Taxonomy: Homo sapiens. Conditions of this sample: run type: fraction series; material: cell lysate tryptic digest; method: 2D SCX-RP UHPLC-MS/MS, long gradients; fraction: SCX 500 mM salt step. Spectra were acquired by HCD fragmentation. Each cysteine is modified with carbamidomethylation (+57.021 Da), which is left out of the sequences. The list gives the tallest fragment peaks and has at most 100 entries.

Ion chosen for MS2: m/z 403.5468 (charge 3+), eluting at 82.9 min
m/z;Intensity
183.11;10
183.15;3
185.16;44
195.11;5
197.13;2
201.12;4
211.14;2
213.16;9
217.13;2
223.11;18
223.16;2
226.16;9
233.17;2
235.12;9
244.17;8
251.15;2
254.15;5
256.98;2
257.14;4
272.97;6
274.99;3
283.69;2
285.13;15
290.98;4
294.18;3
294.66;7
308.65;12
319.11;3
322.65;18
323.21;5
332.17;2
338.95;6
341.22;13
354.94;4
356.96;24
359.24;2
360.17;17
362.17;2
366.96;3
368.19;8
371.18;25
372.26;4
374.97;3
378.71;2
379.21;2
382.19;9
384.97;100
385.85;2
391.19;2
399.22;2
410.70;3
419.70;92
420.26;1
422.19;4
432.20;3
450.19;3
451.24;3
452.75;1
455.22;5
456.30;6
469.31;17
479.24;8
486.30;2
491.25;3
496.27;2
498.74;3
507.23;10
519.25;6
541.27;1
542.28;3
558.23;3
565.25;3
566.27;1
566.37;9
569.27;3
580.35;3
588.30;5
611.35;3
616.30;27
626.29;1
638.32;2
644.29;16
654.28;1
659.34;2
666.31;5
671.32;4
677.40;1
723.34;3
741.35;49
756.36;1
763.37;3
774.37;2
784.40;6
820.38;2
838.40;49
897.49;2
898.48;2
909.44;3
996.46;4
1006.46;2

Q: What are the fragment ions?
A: 223.11 -> y2 +FG, 360.17 -> y3 +H, 507.23 -> y4 +F, 644.29 -> y5 +H, 322.65 -> y5++, 741.35 -> y6 +P, 371.18 -> y6++, 838.40 -> y7 +P, 419.70 -> y7++, 909.44 -> y8 +A, 455.22 -> y8++, 996.46 -> y9 +S, 498.74 -> y9++, 213.16 -> b2 +VL, 185.16 -> a2, 183.11 -> internal-LS-H2O, 195.11 -> internal-PP, 201.12 -> internal-LS, 235.12 -> internal-PH, 257.14 -> internal-HF-CO, 285.13 -> internal-HF, 332.17 -> internal-PPH, 382.19 -> internal-PHF, 422.19 -> internal-HFH, 432.20 -> internal-FHF, 479.24 -> internal-PPHF, 519.25 -> internal-PHFH, 569.27 -> internal-HFHF, 616.30 -> internal-PPHFH, 666.31 -> internal-PHFHF, 763.37 -> internal-PPHFHF

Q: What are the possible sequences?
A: {"VLSAPPHFHFG": 0.99}